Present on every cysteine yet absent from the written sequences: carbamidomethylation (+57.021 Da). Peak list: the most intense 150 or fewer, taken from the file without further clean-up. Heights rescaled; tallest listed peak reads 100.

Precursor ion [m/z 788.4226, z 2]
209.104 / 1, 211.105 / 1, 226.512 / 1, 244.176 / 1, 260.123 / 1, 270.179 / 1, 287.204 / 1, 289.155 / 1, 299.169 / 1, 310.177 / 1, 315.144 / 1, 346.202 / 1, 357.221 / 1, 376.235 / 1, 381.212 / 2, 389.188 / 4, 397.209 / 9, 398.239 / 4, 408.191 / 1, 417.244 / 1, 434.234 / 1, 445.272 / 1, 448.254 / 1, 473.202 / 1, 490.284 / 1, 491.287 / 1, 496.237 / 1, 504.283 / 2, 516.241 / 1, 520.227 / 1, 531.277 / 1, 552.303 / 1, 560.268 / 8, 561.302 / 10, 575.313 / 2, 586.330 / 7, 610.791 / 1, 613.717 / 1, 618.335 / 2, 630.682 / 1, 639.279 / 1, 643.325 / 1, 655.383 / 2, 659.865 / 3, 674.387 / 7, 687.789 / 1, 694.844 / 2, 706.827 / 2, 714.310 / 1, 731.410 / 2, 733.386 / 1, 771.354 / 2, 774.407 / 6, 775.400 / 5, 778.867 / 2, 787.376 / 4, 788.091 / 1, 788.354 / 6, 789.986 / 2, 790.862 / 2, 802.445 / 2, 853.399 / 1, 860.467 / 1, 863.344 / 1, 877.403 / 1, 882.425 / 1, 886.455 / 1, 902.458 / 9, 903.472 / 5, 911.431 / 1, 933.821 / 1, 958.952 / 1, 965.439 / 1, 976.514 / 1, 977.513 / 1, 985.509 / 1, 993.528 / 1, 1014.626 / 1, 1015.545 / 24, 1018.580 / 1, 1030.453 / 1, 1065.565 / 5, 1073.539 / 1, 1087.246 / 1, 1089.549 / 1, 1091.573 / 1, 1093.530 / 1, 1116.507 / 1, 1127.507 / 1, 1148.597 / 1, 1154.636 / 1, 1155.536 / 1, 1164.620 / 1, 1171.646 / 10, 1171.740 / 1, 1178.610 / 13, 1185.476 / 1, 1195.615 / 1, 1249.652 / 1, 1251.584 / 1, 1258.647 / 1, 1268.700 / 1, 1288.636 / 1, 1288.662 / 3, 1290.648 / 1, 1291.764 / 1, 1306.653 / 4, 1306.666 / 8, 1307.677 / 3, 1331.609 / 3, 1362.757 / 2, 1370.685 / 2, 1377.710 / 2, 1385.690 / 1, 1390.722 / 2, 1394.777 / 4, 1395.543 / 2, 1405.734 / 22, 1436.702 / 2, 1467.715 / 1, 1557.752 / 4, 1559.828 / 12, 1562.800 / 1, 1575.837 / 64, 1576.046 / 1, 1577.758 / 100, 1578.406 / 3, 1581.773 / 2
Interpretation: GIVQYLQK[hydroxyisobutyryl]YSYK
Conf.: 90%
Molecular formula: C75H114N16O21
Monoisotopic mass: 1574.8344 Da
Precursor error: -2.4 ppm
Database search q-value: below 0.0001
Fragment assignments: 1575.837 = precursor+ | 1015.545 = y7+ | 1405.734 = y10+ | 1178.610 = y8+ | 561.302 = b5+ | 902.458 = y6+ | 397.209 = y3+ | 1306.666 = y9+ | 560.268 = y4+ | 674.387 = b6+ | 774.407 = y5+ | 398.239 = b4+ | 1288.662 = y9-H2O+ | 1307.677 = y9+ iso1 | 802.445 = b7+ | 381.212 = b4-NH3+ | 504.283 = int(IVQY) | 310.177 = y2+ | 1249.652 = b10-NH3+ | 270.179 = b3+

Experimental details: Sample: Mus musculus. Sample conditions: material: kidney. For digestion, trypsin was used. Instrument of acquisition: timsTOF Pro. Fragments with a clear isotope pattern were recalculated as singly charged ions.